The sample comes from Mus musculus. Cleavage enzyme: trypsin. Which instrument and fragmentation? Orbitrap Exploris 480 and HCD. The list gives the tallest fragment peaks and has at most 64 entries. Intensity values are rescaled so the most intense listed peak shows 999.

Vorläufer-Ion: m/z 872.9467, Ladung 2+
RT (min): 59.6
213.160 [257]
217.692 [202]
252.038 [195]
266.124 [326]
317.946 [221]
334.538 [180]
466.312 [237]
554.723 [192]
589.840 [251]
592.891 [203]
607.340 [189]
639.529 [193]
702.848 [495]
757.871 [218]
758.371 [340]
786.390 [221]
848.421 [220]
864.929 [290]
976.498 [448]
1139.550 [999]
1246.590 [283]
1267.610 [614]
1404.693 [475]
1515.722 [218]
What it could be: {"VIQHQYQFNNLGQR": "90%"}
PTMs: none; Precursor mass error: -0.9 ppm; Matched intensity: 59%; Backbone bonds with an ion: 6 of 13; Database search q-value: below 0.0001; Order taken from the database: V1-I2, F8-R14
Peak identities: {"y9": 1139.55, "y10": 1267.61, "y11++": 702.85, "y11": 1404.69, "y8": 976.50, "y12-NH3++": 758.37, "int QH": 266.12, "b2": 213.16, "y7": 848.42, "y12-NH3": 1515.72}